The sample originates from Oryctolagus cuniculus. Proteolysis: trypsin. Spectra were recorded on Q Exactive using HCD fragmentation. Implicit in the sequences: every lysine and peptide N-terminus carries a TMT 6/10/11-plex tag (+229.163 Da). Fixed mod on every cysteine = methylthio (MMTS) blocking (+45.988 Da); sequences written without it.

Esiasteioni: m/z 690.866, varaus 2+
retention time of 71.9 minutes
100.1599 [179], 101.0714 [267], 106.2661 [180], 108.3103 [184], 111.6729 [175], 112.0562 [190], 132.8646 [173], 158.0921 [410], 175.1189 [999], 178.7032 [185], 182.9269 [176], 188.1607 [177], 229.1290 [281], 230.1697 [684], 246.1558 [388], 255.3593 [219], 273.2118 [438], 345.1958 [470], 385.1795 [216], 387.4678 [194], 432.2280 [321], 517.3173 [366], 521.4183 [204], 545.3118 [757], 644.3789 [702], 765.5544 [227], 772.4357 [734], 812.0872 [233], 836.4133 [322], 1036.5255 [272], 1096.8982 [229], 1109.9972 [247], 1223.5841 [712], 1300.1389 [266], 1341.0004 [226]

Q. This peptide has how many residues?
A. 10 residues long.

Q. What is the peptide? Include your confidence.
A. DSIVQLCTAR
ID confidence: 0.99

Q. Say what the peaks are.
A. 175.1189 y1; 545.3118 b3; 772.4357 b5; 644.3789 b4; 230.1697 intact tag; 345.1958 b1; 158.0921 y1-NH3; 246.1558 y2; 517.3173 a3; 836.4133 y7; 432.2280 b2; 229.1290 y2-NH3; 1036.5255 y9; 101.0714 immonium Q

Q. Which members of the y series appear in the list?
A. y1, y2, y7 and y9.